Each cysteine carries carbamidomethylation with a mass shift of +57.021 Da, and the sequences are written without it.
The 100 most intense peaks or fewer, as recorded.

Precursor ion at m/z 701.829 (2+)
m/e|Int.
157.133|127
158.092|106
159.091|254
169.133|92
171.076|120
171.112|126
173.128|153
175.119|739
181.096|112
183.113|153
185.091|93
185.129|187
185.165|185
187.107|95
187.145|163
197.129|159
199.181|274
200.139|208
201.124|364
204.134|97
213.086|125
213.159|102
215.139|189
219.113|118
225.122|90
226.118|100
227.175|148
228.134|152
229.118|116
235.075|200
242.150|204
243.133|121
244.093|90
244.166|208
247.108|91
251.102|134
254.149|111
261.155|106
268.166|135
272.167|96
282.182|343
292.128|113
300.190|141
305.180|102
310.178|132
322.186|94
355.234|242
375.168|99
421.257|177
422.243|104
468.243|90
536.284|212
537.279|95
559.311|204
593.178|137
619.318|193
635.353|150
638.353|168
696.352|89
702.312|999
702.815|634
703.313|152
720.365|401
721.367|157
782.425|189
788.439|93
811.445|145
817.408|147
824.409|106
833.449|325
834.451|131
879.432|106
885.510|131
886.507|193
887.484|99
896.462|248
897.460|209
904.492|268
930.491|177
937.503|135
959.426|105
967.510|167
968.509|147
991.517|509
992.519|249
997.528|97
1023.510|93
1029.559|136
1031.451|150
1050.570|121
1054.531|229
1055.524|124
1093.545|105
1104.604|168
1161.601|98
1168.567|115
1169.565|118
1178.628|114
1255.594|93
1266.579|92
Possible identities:
  M(ox)SNSANFVDVFR [very strong]
Mods: oxidation on M1
Calculated mass: 1401.6347 Da
Intensity explained: 20%
Bonds covered: 11 of 11
Residues whose order the peaks leave open: none
Identified fragments: 175.119 y1, 322.186 y2, 421.257 y3, 536.284 y4, 635.353 y5, 782.425 y6, 896.462 y7, 967.510 y8, 1054.531 y9, 1168.567 y10, 1255.594 y11, 235.075 b2, 158.092 y1-NH3, 879.432 y7-NH3, 171.076 b2-CH4SO, 897.460 y7 isotope, 968.509 y8 isotope, 1169.565 y10 isotope
Looks chimeric with: LSVLSAITSTQQR, charge 2, m/z 702.40; its peaks: 201.124 b2, 300.190 b3, 619.318 y5, 720.365 y6, 833.449 y7, 991.517 y9, 1104.604 y10

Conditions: Cleaved with trypsin. The spectra were recorded on Q Exactive.